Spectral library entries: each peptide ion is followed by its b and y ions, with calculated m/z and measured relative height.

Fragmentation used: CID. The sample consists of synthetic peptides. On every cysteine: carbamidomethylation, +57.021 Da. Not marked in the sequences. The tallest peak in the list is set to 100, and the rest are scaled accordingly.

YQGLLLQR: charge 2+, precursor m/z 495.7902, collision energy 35
175.12|4% y1
292.13|39% b2
303.18|6% y2
349.15|6% b3
350.23|1% y6(2+)
414.26|4% y7(2+)
416.26|15% y3
462.23|8% b4
529.35|21% y4
575.32|4% b5
642.43|4% y5
688.40|2% b6
699.45|100% y6
816.46|3% b7
827.51|1% y7

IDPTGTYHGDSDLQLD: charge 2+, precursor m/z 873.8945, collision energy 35
375.19|2% y3
484.24|2% b5
488.27|2% y4
585.29|2% b6
630.26|2% b12(2+)
686.80|4% b13(2+)
690.33|1% y6
748.35|2% b7
750.83|100% b14(2+)
759.84|87% y14(2+)
807.38|52% b15(2+)
817.35|3% y15(2+)
862.38|1% y8
885.41|2% b8
999.44|3% y9
1057.46|4% b10
1144.49|5% b11
1162.50|3% y10
1259.52|7% b12
1263.55|1% y11
1320.57|5% y12
1372.60|12% b13
1500.66|9% b14
1518.67|2% y14

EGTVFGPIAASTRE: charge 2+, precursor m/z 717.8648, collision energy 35
288.12|3% b3
304.16|3% y2
387.19|6% b4
405.21|5% y3
422.73|2% y8(2+)
451.24|2% y9(2+)
492.24|23% y4
524.77|8% y10(2+)
534.26|7% b5
563.28|26% y5
574.31|8% y11(2+)
591.28|5% b6
624.83|4% y12(2+)
634.32|23% y6
644.34|12% b13(2+)
747.40|1% y7
801.41|3% b8
844.45|43% y8
872.45|4% b9
901.47|100% y9
943.49|5% b10
1030.52|2% b11
1048.54|60% y10
1147.61|5% y11

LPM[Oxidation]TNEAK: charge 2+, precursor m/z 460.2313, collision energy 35
147.11|2% y1
211.14|3% b2
218.15|5% y2
347.19|1% y3
355.16|6% y6(2+)
403.69|100% y7(2+)
562.28|6% y5
573.27|1% b5
702.31|6% b6
709.32|11% y6
773.35|2% b7
806.37|5% y7

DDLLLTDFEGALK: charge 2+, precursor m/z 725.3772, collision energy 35
260.20|5% y2
331.23|1% y3
344.15|33% b3
388.26|12% y4
457.23|39% b4
517.30|5% y5
553.81|2% y10(2+)
570.31|45% b5
610.35|6% y11(2+)
664.37|10% y6
671.36|19% b6
779.39|33% y7
786.39|5% b7
880.44|100% y8
933.46|5% b8
993.53|92% y9
1062.50|10% b9
1106.61|19% y10
1119.52|3% b10
1190.56|10% b11
1303.64|10% b12

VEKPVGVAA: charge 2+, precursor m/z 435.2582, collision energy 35
161.09|27% y2
229.12|30% b2
317.18|3% y4
355.22|10% b7(2+)
357.21|4% b3
390.73|100% b8(2+)
513.30|15% y6
553.33|8% b5
610.36|3% b6
641.40|70% y7
709.42|68% b7
770.44|8% y8
780.46|8% b8

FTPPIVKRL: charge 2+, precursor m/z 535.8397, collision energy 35
249.12|2% b2
363.26|3% y6(2+)
411.78|100% y7(2+)
462.31|5% y8(2+)
470.29|22% b8(2+)
725.50|4% y6
822.56|7% y7

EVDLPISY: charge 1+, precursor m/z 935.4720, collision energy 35
269.11|2% y2
344.15|2% b3
457.23|5% b4
479.25|100% y4
554.28|5% b5
592.33|5% y5
667.37|17% b6
707.36|4% y6
754.40|20% b7

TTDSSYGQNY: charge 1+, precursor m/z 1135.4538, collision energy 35
405.16|5% b4
424.18|8% y3
481.20|21% y4
492.19|4% b5
644.27|60% y5
655.26|31% b6
712.28|10% b7
731.30|32% y6
818.33|29% y7
840.34|81% b8
933.36|30% y8
954.38|100% b9
1034.41|2% y9

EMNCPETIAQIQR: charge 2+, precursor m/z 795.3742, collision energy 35
303.18|10% y2
375.13|3% b3
416.26|17% y3
528.30|4% y9(2+)
535.16|10% b4
544.32|28% y4
608.31|13% y10(2+)
615.36|84% y5
665.33|15% y11(2+)
728.44|20% y6
730.85|1% y12(2+)
761.26|4% b6
829.49|20% y7
862.31|3% b7
958.53|10% y8
975.39|15% b8
1046.43|8% b9
1055.58|100% y9
1174.49|7% b10
1215.61|10% y10
1287.57|8% b11
1329.66|3% y11
1415.63|6% b12

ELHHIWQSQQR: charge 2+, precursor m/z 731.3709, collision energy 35
303.18|6% y2
315.67|3% b5(2+)
380.19|29% b3
408.71|6% b6(2+)
431.24|6% y3
517.25|20% b4
518.27|23% y4
541.78|14% y8(2+)
610.31|94% y9(2+)
630.34|54% b5
644.32|6% b10(2+)
646.33|29% y5
816.42|9% b6
832.41|100% y6
944.47|11% b7
945.49|66% y7
1082.55|57% y8
1219.61|3% y9
1287.62|6% b10